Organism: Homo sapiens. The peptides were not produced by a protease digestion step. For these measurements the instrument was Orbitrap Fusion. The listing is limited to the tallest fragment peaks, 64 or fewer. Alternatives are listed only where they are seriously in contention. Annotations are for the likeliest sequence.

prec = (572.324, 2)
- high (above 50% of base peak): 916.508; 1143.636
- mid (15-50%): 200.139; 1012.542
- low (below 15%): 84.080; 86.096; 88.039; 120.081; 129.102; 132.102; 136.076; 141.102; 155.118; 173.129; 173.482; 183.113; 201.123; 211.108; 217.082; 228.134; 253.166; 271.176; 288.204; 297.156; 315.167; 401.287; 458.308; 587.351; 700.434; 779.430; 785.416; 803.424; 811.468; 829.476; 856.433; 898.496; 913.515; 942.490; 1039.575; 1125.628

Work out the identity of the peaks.
132.102 -> y1 +L; 288.204 -> y2 +R; 401.287 -> y3 +L; 700.434 -> y6 +EGL; 829.476 -> y7 +E; 916.508 -> y8 +S; 228.134 -> b2 +NL; 315.167 -> b3 +S; 856.433 -> b8; 1012.542 -> b9 +R; 271.176 -> y2-NH3; 811.468 -> y7-H2O; 898.496 -> y8-H2O; 211.108 -> b2-NH3; 297.156 -> b3-H2O; 200.139 -> a2; 1143.636 -> parent; 173.129 -> internal LS-CO; 183.113 -> internal LS-H2O; 201.123 -> internal LS; 217.082 -> internal SE; 86.096 -> immonium L/I

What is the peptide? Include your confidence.
NLSEEGLLRL
Chance of being right: 0.99
Alternative assignments: -